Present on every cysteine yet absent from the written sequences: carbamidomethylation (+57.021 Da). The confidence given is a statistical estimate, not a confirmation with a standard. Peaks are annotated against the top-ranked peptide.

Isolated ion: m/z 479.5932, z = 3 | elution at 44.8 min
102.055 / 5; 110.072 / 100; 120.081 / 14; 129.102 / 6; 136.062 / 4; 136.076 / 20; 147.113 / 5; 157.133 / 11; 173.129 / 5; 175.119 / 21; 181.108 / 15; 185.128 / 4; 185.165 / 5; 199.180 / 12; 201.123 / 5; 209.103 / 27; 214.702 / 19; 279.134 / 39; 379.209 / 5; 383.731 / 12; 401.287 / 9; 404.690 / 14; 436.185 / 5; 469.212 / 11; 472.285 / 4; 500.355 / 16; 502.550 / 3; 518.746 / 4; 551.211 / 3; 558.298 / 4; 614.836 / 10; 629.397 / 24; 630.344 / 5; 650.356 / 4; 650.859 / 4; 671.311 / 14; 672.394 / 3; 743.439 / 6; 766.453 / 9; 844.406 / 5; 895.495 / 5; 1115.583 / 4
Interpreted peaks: 175.12 (y1) | 401.29 (y3) | 500.36 (y4) | 629.40 (y5) | 766.45 (y6) | 383.73 (y6 2+) | 895.50 (y7) | 1115.58 (y9) | 558.30 (y9 2+) | 614.84 (y10 2+) | 650.36 (y11 2+) | 209.10 (b2) | 379.21 (b4) | 671.31 (b6) | 404.69 (b7 2+) | 469.21 (b8 2+) | 518.75 (b9 2+) | 181.11 (a2) | 157.13 (int AI-CO) | 185.13 (int AI) | 102.06 (immonium E) | 110.07 (immonium H) | 136.08 (immonium Y) | 650.86 (y11 2+ isotope)
Candidate peptides:
* HAIGYEHEVLLR (prob. 99%)
Precursor mass error: +0.4 ppm
Intensity explained: 70%

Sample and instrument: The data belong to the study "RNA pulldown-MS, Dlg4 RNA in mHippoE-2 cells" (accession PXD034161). Biological source: Mus musculus. The study seeks RNA-binding proteins that prefer m6A-modified RNA, using a biotinylated RNA bait from a known m6A site in the Dlg4 (PSD-95) mRNA 3'-UTR. Lysates of a mouse hippocampal cell line were pulled down with m6A-RNA, unmodified A-RNA or no RNA, and the eluates were compared by proteomics. Conditions of this sample: strain: mHippoE-2; material: hippocampal cell line lysate; extract: RNA pulldown, streptavidin-agarose, biotin elution. Digestion of the proteins employed trypsin. The spectra were recorded on Q Exactive HF.